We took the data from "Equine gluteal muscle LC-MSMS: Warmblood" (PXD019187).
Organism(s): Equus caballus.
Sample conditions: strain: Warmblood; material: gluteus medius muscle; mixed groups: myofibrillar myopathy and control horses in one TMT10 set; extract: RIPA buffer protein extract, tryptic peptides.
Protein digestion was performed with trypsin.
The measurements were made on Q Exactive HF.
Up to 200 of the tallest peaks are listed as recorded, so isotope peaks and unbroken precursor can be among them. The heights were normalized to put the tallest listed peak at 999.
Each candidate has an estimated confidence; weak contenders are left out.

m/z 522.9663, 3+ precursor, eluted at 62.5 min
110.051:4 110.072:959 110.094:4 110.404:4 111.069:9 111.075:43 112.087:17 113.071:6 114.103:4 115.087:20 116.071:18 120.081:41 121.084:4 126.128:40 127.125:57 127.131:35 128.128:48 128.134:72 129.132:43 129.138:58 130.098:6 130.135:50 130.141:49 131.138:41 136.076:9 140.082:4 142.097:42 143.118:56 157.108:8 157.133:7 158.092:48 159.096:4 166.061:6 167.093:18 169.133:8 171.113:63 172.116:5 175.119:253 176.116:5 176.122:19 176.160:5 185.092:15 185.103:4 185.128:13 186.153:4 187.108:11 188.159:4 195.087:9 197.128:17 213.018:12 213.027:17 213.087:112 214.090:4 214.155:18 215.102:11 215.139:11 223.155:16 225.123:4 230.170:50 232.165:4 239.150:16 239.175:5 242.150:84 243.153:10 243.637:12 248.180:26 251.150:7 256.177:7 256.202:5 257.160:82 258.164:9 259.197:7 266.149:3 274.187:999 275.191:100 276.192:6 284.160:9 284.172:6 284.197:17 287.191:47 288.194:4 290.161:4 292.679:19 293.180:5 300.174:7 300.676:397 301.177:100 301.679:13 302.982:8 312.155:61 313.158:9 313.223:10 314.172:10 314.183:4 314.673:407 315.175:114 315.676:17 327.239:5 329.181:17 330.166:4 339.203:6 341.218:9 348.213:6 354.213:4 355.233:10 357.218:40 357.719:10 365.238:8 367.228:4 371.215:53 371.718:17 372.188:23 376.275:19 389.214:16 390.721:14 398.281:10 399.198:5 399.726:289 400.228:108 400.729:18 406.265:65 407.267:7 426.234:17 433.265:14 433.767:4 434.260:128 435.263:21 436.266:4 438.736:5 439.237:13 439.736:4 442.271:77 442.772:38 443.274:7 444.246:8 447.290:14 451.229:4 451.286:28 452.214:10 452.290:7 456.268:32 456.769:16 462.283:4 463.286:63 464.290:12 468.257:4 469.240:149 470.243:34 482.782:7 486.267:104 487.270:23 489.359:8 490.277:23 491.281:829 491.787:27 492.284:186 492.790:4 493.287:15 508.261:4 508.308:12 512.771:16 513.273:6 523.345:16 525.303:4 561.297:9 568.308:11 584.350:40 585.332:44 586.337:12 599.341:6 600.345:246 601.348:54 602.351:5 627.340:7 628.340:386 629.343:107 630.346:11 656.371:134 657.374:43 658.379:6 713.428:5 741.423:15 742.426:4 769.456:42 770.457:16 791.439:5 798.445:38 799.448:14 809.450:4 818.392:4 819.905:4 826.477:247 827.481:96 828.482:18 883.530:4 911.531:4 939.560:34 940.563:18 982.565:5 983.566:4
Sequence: (+229.16)-GFGHIGIAVPDVR [99%]
Modified residues: a TMT 6/10/11-plex tag on the N-terminus
Molecular formula: C69[13C]4H116N19[15N]O18
Monoisotopic mass: 1565.8881 Da
Precursor error: -7.0 ppm
Intensity explained: 84%
Bonds covered: 12 of 12
Organism: Equus caballus
Observed mass: 1565.877 Da
Order not shown by the fragments: none
Assigned peaks:
m/z 274.187: y2+
m/z 110.072: immonium H
m/z 491.281: b3+
m/z 314.673: b4++
m/z 628.340: b4+
m/z 399.726: b6++
m/z 175.119: y1+
m/z 826.477: y8+
m/z 600.345: a4+
m/z 492.284: b3+ M+1
m/z 469.240: y4-NH3+
m/z 656.371: y6+
m/z 434.260: b2+
m/z 315.175: b4++ M+1
m/z 213.087: int. PD
m/z 400.228: b6++ M+1
m/z 629.343: b4+ M+1
m/z 486.267: y4+
m/z 275.191: y2+ M+1
m/z 827.481: y8+ M+1
m/z 242.150: int. GIA
m/z 257.160: y2-NH3+
m/z 128.134: reporter
m/z 406.265: a2+
m/z 171.113: int. IG
m/z 463.286: a3+
m/z 312.155: int. VPD
m/z 129.138: reporter
m/z 127.125: reporter
m/z 143.118: int. IG-CO
m/z 601.348: a4+ M+1
m/z 371.215: b5++
m/z 230.170: intact tag
m/z 130.135: reporter
m/z 130.141: reporter
m/z 158.092: y1-NH3+
m/z 128.128: reporter
m/z 287.191: b1+
m/z 585.332: y5+
m/z 129.132: reporter
m/z 657.374: y6+ M+1
m/z 769.456: y7+
m/z 131.138: reporter
m/z 120.081: immonium F
m/z 126.128: reporter
m/z 798.445: b6+
m/z 127.131: reporter
m/z 470.243: y4-NH3+ M+1
m/z 939.560: y9+
m/z 456.268: b7++
m/z 372.188: y3-NH3+
m/z 487.270: y4+ M+1
m/z 435.263: b2+ M+1
m/z 176.122: y1+ M+1
m/z 940.563: y9+ M+1
m/z 400.729: b6++ M+2
m/z 167.093: int. GH-CO
m/z 828.482: y8+ M+2
m/z 284.197: int. IGI
m/z 112.087: immonium R-NH3
m/z 371.718: b5++ M+1
m/z 315.676: b4++ M+2
m/z 197.128: int. VP
m/z 389.214: y3+
m/z 770.457: y7+ M+1
m/z 223.155: int. HI-CO
m/z 456.769: b7++ M+1
m/z 185.092: int. PD-CO
m/z 741.423: b5+
m/z 493.287: b3+ M+2
m/z 799.448: b6+ M+1
m/z 390.721: b6-H2O++
m/z 185.128: int. IA
m/z 464.290: a3+ M+1
m/z 243.637: y4++
m/z 586.337: y5+ M+1
m/z 568.308: y5-NH3+
m/z 630.346: b4+ M+2
m/z 215.102: int. DV
m/z 187.108: int. DV-CO
m/z 243.153: int. GIA M+1
m/z 355.233: int. IGIA
m/z 195.087: int. GH
m/z 258.164: y2-NH3+ M+1
m/z 341.218: int. GIAV
m/z 313.158: int. VPD M+1
m/z 157.108: y1-H2O+
m/z 169.133: int. VP-CO
m/z 407.267: a2+ M+1
m/z 256.177: y2-H2O+
m/z 157.133: int. IA-CO
m/z 259.197: a1+
m/z 482.782: b8-H2O++
m/z 251.150: int. HI
m/z 658.379: y6+ M+2
m/z 276.192: y2+ M+2
m/z 172.116: int. IG M+1
m/z 982.565: b8+
m/z 713.428: a5+
m/z 602.351: a4+ M+2
m/z 214.090: int. PD M+1
m/z 288.194: b1+ M+1
m/z 911.531: b7+
m/z 809.450: y8-NH3+
m/z 742.426: b5+ M+1
m/z 121.084: immonium F M+1
m/z 436.266: b2+ M+2
m/z 468.257: y4-H2O+
m/z 983.566: b8+ M+1
m/z 159.096: y1-NH3+ M+1
m/z 883.530: a7+